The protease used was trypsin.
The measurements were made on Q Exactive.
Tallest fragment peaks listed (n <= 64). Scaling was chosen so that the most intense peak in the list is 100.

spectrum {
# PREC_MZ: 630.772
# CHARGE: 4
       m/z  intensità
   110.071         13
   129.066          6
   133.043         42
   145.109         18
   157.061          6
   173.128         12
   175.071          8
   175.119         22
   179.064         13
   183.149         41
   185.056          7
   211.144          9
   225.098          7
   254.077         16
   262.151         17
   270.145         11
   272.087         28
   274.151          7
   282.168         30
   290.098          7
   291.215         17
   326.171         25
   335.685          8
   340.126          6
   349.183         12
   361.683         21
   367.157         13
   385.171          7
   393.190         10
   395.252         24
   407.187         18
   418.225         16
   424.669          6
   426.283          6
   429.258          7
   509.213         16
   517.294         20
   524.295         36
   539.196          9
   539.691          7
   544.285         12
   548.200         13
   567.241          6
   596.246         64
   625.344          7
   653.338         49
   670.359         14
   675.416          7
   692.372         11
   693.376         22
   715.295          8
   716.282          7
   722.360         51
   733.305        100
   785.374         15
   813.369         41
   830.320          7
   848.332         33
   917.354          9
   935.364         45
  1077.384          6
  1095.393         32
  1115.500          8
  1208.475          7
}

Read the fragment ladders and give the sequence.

The neutral mass of the precursor (m/z 630.772, 4+) is 2519.059 Da.

y ladder, read from the C-terminal end, beginning with water plus a proton (19.018):
y1 175.119: +156.101 = R
y2 262.151: +87.032 = S
y3 349.183: +87.032 = S
y4 509.213: +160.030 = C(+57.02)
y5 596.246: +87.033 = S
y6 733.305: +137.059 = H
y7 848.332: +115.027 = D
y8 935.364: +87.032 = S
y9 1095.393: +160.029 = C(+57.02)
y10 1208.475: +113.082 = L/I
Subtract the last y ion from the whole peptide (MH+): 1311.59 = an unread stretch

We read the b series from the N-terminus, starting from a proton (1.007):
b1 282.168: +281.161 = H with the terminal +144.10
b2 395.252: +113.084 = L/I
b3 524.295: +129.043 = E
b4 653.338: +129.043 = E
b5 813.369: +160.031 = C(+57.02)

From b 813.369, y 1208.475 and the neutral mass: 499.23 = an unread stretch

Reading, N- to C-terminus: (+144.10)-HLEEC(+57.02)[499.23 Da]LC(+57.02)SDHSC(+57.02)SSR (unresolved stretches are given as masses). L stands for leucine or isoleucine, which have the same mass.

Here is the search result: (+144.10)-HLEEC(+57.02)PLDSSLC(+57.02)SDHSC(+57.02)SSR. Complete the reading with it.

499.23 = PLDSS (calculated 499.228)
Its calculated mass is 2519.060 Da, and the precursor gives 2519.059.

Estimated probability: 99%
Peaks accounted for: 733.305 = y6; 596.246 = y5; 653.338 = b4; 935.364 = y8; 133.043 = imm. C(cam); 813.369 = b5; 183.149 = int. PL-CO; 524.295 = b3; 848.332 = y7; 1095.393 = y9; 282.168 = b1; 272.087 = int. DSS-H2O; 326.171 = int. PLD; 395.252 = b2; 175.119 = y1; 145.109 = cleaved tag; 407.187 = b5 2+; 262.151 = y2; 509.213 = y4; 785.374 = a5; 367.157 = y6 2+; 548.200 = y9 2+; 110.071 = imm. H; 349.183 = y3; 917.354 = y8-H2O; 539.196 = y9-H2O 2+; 211.144 = int. PL; 175.071 = int. SS; 715.295 = y6-H2O; 290.098 = int. DSS; 225.098 = int. HS; 716.282 = y6-NH3; 830.320 = y7-H2O; 539.691 = y9-NH3 2+; 625.344 = a4; 1208.475 = y10; 1077.384 = y9-H2O; 157.061 = int. SS-H2O; 340.126 = int. SDH; 424.669 = y7 2+